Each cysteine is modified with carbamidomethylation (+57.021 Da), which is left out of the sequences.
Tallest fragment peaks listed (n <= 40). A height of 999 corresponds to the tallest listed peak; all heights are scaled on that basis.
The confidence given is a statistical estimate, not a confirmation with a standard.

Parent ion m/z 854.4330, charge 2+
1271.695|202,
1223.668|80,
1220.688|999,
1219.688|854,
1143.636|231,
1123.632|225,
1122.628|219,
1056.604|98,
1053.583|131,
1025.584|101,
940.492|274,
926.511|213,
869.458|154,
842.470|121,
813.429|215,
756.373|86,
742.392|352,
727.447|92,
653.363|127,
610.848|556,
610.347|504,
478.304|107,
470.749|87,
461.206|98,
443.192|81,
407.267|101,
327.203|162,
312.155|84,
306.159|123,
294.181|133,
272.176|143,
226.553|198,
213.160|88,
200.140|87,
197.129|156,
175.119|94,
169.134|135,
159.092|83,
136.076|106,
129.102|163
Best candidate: WLTNNGDYLLELEK
Probability correct: 60%
Precursor neutral mass: 1706.851 Da
Labelled peaks: y1-H2O at 129.102 | a2 at 272.176 | imm. Y at 136.076 | imm. W at 159.092
Probable co-eluting peptide: VGMPKENIALSTVPPVIAPLPEMR/3 at m/z 853.81, with y1 at 175.119 | y2 at 306.159 | y6 at 742.392 | b7 at 756.373 | y7 at 813.429 | b8 at 869.458 | y8 at 926.511 | b9 at 940.492 | y9 at 1025.584 | y10 at 1122.628 | y11 at 1219.688

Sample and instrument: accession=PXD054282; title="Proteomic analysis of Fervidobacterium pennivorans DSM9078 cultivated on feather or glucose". Taxon: Fervidobacterium pennivorans DSM 9078. The sample: strain: DSM 9078; genome: CP003260. Proteolysis: trypsin. Instrument = Orbitrap Exploris 480.